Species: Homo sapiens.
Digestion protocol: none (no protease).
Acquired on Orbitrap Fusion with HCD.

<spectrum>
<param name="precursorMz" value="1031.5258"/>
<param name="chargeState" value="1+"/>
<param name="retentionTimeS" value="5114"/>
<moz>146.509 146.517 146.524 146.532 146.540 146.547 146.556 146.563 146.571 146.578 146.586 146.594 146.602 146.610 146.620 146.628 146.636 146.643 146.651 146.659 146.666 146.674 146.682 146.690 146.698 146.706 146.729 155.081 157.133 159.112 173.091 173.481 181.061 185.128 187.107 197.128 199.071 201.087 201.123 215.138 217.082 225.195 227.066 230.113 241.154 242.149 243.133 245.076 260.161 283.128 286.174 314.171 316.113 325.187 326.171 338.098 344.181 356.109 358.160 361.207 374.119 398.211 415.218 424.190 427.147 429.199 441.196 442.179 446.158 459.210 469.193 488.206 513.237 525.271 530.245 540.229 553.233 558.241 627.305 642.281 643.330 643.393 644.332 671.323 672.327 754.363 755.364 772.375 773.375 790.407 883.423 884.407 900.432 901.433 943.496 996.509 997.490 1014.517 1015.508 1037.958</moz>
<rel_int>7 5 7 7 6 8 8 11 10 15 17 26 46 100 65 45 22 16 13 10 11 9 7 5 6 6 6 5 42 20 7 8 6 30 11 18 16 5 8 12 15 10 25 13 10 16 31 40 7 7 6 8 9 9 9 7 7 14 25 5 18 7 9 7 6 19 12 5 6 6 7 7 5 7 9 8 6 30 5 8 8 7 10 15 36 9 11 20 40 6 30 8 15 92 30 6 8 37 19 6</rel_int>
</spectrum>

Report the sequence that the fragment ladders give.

The precursor at m/z 1031.5258 with charge 1+ has a neutral mass of 1030.519 Da.

b series from the N-terminal end, starting value H+ (1.007):
b2 185.128: +184.121 = a gap that fits A + L/I (order open)
b3 314.171: +129.043 = E
b4 429.199: +115.028 = D
b5 558.241: +129.042 = E
b6 671.323: +113.082 = L/I
b7 772.375: +101.052 = T
b8 900.432: +128.057 = Q
Last b ion to whole peptide (MH+, less water): 113.08 = L/I

So far the sequence reads {184.121}EDELTQL, with masses in place of the unread parts. I and L are not distinguished.

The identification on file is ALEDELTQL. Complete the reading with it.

184.121 Da is AL, whose residues add up to 184.121.
Its calculated mass is 1030.518 Da, and the precursor gives 1030.519.

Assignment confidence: 99%
Annotated peaks: y2 = 260.161 | y3 = 361.207 | b2 = 185.128 | b3 = 314.171 | b4 = 429.199 | b5 = 558.241 | b6 = 671.323 | b7 = 772.375 | b8 = 900.432 | y2-H2O = 242.149 | b5-H2O = 540.229 | b7-H2O = 754.363 | a2 = 157.133 | a3 = 286.174 | a5 = 530.245 | a6 = 643.330